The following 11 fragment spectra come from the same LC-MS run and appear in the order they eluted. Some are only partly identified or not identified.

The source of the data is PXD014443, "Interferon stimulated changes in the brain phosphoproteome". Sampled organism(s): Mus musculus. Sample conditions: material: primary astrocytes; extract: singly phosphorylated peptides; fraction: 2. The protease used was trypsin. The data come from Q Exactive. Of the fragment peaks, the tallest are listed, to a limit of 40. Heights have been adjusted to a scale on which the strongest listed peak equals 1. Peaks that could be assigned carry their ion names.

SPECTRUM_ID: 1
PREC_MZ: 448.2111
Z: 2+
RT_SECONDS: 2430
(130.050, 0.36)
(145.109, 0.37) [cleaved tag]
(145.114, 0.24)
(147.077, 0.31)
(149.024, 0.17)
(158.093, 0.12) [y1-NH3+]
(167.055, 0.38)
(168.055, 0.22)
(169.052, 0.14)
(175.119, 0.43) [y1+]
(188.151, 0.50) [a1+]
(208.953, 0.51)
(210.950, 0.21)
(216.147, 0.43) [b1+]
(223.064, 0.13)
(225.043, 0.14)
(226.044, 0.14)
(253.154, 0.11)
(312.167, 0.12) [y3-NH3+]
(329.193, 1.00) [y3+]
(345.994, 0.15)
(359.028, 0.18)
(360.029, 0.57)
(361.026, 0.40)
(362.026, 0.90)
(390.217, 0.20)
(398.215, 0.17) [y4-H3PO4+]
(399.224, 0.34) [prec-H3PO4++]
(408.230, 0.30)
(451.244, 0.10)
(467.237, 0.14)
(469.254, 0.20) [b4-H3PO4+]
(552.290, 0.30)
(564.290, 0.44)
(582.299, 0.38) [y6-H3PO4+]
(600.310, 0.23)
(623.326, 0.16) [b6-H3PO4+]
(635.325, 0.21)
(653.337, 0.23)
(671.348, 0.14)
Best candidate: [+144.1021]-APSS[+79.9663]PGR
P(correct): 0.90
Other possibilities: none

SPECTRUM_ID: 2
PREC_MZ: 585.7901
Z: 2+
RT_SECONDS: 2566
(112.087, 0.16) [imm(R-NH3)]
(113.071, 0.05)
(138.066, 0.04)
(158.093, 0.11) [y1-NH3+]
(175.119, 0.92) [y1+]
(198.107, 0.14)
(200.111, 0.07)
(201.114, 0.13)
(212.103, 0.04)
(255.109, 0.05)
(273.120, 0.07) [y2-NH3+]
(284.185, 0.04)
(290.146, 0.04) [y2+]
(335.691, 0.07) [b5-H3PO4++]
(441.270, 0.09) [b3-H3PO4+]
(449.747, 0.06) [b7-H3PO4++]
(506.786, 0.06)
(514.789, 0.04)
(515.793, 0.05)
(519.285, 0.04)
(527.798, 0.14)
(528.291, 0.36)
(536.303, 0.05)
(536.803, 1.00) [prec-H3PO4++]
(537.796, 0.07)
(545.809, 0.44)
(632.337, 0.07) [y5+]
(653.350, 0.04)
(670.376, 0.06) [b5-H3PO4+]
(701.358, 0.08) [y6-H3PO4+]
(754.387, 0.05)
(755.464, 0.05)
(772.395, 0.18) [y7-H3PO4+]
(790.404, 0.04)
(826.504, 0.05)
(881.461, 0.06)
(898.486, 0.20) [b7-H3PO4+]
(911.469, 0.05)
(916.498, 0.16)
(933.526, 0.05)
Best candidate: [+144.1021]-RAS[+79.9663]TQLDR
P(correct): 0.98
Other possibilities: none

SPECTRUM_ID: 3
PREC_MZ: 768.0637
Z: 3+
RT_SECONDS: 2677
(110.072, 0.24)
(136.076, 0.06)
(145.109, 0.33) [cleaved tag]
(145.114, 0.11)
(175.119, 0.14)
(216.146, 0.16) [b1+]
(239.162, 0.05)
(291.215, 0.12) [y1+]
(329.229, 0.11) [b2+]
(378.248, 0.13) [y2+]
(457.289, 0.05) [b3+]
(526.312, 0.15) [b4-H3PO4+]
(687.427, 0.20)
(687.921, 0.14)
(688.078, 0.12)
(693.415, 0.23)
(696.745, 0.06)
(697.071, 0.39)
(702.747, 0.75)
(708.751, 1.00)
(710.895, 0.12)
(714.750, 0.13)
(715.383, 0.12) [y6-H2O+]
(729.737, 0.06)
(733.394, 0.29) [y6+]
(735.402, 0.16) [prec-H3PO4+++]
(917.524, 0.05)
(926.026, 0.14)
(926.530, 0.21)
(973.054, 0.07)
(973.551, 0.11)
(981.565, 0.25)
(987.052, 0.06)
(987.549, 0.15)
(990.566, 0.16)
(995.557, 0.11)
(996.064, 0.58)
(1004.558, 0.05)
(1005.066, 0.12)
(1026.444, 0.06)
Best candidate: [+144.1021]-ALQS[+79.9663]PK[+144.1021]RPRS[+79.9663]PGSNSK[+144.1021]
P(correct): 0.85
Other possibilities: none

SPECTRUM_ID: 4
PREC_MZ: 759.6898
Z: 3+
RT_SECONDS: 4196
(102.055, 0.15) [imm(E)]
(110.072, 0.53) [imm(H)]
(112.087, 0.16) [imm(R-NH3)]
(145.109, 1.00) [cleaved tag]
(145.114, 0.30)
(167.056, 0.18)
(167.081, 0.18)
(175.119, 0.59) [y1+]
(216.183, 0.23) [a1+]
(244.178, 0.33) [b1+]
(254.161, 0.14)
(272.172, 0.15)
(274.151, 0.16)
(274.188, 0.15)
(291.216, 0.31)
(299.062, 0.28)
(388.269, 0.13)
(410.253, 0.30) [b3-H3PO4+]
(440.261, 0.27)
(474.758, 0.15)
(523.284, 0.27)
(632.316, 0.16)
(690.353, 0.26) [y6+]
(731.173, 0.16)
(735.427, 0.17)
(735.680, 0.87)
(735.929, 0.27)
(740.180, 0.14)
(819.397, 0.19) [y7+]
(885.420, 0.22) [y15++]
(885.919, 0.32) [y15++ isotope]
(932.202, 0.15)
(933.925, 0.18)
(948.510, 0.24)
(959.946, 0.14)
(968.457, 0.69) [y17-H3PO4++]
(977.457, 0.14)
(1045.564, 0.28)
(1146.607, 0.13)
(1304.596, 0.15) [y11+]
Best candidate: [+144.1021]-VPS[+79.9663]PRPDNSFHENNVSTR
P(correct): 0.90
Other possibilities: none

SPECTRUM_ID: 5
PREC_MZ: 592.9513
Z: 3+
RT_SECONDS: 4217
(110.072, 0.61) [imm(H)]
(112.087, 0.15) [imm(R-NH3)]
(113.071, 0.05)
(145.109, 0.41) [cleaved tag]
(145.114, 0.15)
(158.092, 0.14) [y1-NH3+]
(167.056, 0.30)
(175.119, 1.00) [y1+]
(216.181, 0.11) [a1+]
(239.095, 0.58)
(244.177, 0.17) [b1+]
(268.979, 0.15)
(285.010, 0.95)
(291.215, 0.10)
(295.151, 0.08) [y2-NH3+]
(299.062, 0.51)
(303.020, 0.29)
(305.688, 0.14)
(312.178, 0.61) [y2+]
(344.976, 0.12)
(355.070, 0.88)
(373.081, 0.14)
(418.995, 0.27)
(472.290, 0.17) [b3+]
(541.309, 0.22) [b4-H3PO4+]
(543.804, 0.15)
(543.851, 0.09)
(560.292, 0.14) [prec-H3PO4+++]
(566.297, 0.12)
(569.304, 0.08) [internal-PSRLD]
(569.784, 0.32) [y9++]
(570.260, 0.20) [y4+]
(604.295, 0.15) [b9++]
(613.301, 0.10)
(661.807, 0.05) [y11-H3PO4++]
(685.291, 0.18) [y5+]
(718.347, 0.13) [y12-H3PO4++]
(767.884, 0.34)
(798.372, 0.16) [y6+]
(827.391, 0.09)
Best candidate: [+144.1021]-VLDS[+79.9663]PSRLDEEHR
P(correct): 0.99
Other possibilities: none

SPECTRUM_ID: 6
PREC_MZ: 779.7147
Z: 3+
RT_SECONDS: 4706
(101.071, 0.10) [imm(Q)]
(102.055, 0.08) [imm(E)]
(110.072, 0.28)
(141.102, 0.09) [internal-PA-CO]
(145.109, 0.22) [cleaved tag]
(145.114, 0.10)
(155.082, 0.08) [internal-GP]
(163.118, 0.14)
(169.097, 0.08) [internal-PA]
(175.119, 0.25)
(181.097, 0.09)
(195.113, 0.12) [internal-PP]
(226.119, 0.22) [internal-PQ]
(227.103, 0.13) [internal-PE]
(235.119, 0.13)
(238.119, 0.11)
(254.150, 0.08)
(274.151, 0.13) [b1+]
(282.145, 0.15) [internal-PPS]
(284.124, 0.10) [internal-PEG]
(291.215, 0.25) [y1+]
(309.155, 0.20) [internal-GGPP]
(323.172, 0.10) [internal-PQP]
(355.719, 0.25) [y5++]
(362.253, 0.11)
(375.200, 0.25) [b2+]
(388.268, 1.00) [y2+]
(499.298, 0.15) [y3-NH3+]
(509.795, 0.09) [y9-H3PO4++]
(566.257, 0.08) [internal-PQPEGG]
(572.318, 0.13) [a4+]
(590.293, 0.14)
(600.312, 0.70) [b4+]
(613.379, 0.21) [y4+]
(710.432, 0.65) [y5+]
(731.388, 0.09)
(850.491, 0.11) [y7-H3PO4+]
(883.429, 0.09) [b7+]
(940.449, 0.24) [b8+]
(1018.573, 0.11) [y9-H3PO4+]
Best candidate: [+144.1021]-ETPQPEGGPPSPAGT[+79.9663]PPQPK[+144.1021]
P(correct): 0.95
Other possibilities: none

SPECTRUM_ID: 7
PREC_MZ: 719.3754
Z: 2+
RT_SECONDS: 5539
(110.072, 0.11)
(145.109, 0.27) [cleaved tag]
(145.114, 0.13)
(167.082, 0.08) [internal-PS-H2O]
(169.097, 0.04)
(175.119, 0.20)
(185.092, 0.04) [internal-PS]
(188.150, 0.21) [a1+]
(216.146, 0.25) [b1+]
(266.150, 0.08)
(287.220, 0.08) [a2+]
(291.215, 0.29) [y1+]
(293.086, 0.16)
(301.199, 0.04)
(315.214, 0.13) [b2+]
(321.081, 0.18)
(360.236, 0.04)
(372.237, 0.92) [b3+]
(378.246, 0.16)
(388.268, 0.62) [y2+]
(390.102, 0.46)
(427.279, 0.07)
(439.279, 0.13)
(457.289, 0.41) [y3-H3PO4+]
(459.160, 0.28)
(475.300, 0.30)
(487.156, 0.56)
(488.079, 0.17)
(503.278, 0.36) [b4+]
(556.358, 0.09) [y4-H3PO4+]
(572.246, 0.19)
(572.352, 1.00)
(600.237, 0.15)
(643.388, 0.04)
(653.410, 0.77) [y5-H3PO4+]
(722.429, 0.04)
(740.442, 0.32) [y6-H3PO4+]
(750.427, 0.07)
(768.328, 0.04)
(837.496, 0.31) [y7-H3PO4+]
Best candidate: [+144.1021]-AVGMPSPVS[+79.9663]PK[+144.1021]
P(correct): 0.98
Other possibilities: none

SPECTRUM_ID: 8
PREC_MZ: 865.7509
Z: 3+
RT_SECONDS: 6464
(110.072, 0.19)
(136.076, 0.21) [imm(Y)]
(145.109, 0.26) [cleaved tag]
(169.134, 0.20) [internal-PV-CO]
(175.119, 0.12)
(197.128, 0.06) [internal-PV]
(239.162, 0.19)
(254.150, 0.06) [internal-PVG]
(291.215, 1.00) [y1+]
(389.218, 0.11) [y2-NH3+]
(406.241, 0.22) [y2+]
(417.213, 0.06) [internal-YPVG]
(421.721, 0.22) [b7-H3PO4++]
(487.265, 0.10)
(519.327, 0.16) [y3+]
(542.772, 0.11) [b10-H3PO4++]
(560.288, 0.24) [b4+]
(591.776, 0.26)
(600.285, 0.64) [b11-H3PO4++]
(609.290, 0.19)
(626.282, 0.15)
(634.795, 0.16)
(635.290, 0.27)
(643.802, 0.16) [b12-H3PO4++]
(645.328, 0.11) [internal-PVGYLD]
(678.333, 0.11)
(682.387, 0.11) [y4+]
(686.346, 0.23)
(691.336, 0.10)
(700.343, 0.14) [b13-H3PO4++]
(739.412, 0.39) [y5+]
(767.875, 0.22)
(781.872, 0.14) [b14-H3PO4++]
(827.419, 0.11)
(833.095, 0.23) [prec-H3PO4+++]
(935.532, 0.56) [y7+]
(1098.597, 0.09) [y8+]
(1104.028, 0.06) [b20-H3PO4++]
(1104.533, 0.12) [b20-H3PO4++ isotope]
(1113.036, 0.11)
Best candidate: [+144.1021]-GRSDRGS[+79.9663]GQGDSLYPVGYLDK[+144.1021]
P(correct): 0.95
Other possibilities: none

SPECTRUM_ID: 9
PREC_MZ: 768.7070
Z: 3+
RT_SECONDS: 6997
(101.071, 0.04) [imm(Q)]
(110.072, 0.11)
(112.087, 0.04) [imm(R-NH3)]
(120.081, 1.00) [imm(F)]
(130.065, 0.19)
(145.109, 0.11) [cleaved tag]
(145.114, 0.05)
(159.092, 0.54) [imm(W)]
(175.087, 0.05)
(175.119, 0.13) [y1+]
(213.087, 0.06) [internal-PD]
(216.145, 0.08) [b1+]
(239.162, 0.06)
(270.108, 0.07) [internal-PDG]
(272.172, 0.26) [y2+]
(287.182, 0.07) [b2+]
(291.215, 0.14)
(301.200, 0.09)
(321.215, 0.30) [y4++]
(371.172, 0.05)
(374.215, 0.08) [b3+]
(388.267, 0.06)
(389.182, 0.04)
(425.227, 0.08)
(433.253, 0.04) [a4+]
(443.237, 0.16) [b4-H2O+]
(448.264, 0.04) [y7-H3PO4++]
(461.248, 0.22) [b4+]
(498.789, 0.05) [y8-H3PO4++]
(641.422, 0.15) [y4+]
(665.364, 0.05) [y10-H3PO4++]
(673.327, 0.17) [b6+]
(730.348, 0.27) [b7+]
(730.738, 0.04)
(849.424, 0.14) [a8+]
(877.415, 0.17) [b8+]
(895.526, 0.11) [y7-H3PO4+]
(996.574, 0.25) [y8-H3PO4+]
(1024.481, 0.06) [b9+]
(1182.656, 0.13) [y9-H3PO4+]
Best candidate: [+144.1021]-AASSPDGFFWTQGS[+79.9663]PK[+144.1021]PR
P(correct): 0.99
Other possibilities: none

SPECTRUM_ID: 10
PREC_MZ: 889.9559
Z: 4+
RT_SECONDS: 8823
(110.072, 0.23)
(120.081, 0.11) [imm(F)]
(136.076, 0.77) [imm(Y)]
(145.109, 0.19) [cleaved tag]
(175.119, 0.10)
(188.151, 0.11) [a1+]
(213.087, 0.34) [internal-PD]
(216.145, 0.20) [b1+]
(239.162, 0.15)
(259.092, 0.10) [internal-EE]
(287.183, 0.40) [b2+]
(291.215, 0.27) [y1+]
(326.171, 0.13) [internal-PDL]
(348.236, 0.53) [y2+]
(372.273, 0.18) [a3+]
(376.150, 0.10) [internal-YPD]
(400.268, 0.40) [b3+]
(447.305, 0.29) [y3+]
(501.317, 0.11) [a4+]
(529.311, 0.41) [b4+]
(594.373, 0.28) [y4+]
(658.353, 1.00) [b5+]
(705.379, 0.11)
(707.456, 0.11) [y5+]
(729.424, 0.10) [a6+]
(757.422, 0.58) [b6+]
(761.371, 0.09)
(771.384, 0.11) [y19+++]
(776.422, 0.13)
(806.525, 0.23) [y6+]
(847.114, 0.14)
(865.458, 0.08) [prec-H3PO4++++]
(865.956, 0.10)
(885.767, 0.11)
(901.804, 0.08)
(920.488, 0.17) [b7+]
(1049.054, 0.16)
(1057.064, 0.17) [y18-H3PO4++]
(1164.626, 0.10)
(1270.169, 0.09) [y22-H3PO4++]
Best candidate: [+144.1021]-AALEEVYPDLTPEENRRNS[+79.9663]LGGDVLFVGK[+144.1021]
P(correct): 0.75
Other possibilities: [+144.1021]-AALEEVYPDLT[+79.9663]PEENRRNSLGGDVLFVGK[+144.1021] - 0.25

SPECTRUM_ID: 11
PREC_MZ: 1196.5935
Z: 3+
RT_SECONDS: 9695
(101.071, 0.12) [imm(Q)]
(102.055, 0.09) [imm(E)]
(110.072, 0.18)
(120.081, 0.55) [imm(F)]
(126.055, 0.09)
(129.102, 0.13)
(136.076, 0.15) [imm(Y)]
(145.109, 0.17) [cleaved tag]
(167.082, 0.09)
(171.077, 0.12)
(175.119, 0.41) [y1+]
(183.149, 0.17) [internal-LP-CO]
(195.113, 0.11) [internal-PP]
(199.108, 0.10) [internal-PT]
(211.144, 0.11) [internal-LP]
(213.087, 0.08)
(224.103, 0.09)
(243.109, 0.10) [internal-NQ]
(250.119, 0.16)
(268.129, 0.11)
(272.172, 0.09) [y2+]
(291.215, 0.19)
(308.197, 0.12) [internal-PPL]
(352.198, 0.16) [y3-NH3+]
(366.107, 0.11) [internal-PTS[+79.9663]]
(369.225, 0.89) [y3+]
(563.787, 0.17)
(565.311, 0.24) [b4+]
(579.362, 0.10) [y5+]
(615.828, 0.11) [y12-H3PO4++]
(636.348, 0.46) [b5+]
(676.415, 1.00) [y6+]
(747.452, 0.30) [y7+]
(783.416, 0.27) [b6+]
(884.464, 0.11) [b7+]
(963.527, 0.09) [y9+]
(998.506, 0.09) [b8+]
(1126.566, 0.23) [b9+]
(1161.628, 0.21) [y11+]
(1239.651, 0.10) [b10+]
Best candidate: [+144.1021]-LSYGAFTNQIFASTSTDLPTS[+79.9663]PTSEAPPLPPR
P(correct): 0.75
Other possibilities: [+144.1021]-LSYGAFTNQIFAS[+79.9663]TSTDLPTSPTSEAPPLPPR - 0.05; [+144.1021]-LSYGAFTNQIFASTS[+79.9663]TDLPTSPTSEAPPLPPR - 0.05; [+144.1021]-LSYGAFTNQIFASTSTDLPT[+79.9663]SPTSEAPPLPPR - 0.05